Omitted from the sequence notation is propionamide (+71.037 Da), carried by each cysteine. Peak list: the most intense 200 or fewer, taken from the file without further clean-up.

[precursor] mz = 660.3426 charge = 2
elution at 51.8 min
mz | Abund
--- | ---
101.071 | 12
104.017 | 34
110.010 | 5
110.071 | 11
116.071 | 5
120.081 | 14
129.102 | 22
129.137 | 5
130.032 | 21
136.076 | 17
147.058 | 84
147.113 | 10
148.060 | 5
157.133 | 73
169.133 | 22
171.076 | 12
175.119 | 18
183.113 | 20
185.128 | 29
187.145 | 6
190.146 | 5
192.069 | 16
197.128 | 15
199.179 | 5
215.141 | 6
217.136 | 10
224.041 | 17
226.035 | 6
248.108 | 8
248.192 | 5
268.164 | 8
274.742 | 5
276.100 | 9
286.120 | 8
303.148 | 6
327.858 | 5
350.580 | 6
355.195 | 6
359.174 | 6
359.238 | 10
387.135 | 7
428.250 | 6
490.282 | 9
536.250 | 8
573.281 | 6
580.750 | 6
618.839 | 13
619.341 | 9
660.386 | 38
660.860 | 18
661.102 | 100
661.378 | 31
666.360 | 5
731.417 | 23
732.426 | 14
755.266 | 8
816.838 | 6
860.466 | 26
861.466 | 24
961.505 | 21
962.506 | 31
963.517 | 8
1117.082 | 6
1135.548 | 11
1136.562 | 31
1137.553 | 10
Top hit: AICTEAGLMALR (0.99)
PTMs: only the fixed ones | Formula: C55H98N16O17S2 | Source protein: 26S proteasome regulatory subunit 4 (Psmc1, P62192) | Residues: 397-408 | Organism: Mus musculus | Order not fixed by the main ion series: A1-I2, A6-L8, A10-L11
Annotated peaks:
- 175.119: y1+ +R
- 359.238: y3+ +AL
- 490.282: y4+ +M
- 731.417: y7+ +AGL
- 860.466: y8+ +E
- 961.505: y9+ +T
- 1135.548: y10+ +C
- 185.128: b2+ +AI
- 359.174: b3+ +C
- 157.133: a2+
- 732.426: y7+ M+1
- 861.466: y8+ M+1

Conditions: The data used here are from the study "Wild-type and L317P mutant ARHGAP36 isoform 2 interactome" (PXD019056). Species sampled: Mus musculus. Recorded for this sample: strain: NIH-3T3; material: fibroblast cells; treatment: retroviral transduction of ARHGAP36-LAP; time: 24 hours after transduction; medium: DMEM with 10% calf serum; extract: LAP tandem affinity purification (anti-GFP and S-protein beads), on-bead digest. The protease used was trypsin.